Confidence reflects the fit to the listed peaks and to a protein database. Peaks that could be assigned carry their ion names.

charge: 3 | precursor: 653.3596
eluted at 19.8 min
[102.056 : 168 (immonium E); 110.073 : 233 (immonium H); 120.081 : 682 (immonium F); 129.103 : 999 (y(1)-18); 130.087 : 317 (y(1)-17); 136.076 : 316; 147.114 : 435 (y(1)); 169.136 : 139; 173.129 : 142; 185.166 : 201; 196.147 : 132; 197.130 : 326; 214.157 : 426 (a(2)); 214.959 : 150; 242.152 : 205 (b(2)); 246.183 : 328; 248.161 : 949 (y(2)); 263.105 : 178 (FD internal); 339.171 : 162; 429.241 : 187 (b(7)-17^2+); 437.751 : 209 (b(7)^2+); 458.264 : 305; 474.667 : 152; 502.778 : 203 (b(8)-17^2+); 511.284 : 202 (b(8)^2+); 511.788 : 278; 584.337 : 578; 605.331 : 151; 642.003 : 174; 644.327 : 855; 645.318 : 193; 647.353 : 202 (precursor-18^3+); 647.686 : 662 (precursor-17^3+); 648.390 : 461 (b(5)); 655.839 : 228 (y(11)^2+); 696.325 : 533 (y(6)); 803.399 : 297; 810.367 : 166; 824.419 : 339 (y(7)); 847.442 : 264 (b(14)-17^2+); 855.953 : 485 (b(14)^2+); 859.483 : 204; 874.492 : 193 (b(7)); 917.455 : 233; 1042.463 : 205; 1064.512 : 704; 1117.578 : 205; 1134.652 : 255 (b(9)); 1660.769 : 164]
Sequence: QILRHPEFIKGEFDTK
How sure: 0.99
Other candidates: none found
Mods: none
Mass error: +7.6 ppm
Matched intensity: 57%
Bond coverage: 8 of 15
Protein: Pyruvate carboxylase (C3Y92_12890, A0A4P6HN69)

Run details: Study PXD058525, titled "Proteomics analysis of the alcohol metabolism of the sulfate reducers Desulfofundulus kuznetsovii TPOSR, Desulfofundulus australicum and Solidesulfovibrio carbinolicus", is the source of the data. The sample: material: cells; genotype: wild type; treatment: electron donor: ethanol; dose: 20 mM; medium: sulfate basal medium with cobalt and vitamin B12; time: mid-exponential phase. Digestion of the proteins employed trypsin. Spectra were recorded on Orbitrap Exploris 480 using HCD fragmentation.